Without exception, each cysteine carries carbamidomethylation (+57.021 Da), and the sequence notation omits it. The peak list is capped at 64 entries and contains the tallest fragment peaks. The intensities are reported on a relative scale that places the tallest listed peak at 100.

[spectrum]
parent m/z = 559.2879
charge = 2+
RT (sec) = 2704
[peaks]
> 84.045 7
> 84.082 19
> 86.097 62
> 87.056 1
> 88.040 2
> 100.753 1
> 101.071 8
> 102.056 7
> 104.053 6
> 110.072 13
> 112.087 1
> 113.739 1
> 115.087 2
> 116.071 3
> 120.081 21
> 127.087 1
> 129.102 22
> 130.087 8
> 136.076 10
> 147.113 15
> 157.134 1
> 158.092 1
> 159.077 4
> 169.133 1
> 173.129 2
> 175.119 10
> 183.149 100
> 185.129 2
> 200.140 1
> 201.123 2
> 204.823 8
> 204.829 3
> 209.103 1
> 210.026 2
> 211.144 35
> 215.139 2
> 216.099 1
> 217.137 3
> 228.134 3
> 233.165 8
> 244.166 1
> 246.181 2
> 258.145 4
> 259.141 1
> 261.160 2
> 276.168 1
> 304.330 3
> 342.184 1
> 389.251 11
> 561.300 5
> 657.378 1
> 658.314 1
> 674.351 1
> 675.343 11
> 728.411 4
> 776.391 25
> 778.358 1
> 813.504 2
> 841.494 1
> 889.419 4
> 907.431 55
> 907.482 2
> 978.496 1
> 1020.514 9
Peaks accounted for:
imm(L/I) 86.097
imm(N) 87.056
imm(D) 88.040
imm(M) 104.053
imm(R-17) 112.087
y1-17 158.092
y1 175.119
a2 183.149
b2 211.144
int(LT) 215.139
int(TN) 216.099
y2-17 259.141
y2 276.168
b3 342.184
y3 389.251
y5 561.300
y6-17 658.314
y6 675.343
y7 776.391
y8-18 889.419
y8 907.431
y9 1020.514
Peptide: PIMTNGDLTR - high, 99%
Modifications: none
Elemental formula: C46H80N14O16S
Calculated monoisotopic mass: 1116.5597 Da
Precursor mass error: +1.3 ppm

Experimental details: Peptides were produced with trypsin as the protease. These spectra were measured on Q Exactive.